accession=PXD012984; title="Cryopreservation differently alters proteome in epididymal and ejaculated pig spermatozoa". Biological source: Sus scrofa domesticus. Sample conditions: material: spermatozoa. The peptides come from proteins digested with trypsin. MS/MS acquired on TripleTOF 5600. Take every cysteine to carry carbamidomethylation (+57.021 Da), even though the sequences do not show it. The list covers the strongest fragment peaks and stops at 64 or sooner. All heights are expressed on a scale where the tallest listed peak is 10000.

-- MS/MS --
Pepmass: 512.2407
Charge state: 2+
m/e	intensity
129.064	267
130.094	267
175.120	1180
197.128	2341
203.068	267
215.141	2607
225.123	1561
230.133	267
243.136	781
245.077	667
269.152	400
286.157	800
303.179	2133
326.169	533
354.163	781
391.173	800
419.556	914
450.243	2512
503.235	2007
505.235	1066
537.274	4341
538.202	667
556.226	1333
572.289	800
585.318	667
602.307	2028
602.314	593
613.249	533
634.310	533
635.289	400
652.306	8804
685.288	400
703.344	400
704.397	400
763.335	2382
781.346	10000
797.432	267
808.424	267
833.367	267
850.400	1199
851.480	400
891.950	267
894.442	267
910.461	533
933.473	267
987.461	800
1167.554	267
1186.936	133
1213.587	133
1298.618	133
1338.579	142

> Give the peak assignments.
  175.120 y1
  203.068 internal DS
  215.141 a2
  225.123 b2-18
  243.136 b2
  245.077 internal ED
  286.157 y2-17
  303.179 y2
  354.163 b3-18
  391.173 y6^2+
  450.243 y3
  503.235 precursor-18^2+
  537.274 y4
  556.226 b5-18
  635.289 y5-17
  652.306 y5
  763.335 y6-18
  781.346 y6
  894.442 y7

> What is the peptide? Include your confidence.
ELEDSFQR
Estimated probability: 99%

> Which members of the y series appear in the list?
y1, y2, y3, y4, y5, y6 and y7.

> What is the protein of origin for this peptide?
Huntingtin-interacting protein 1 (HIP1, A0A0B8RZH9), residues 485 to 492.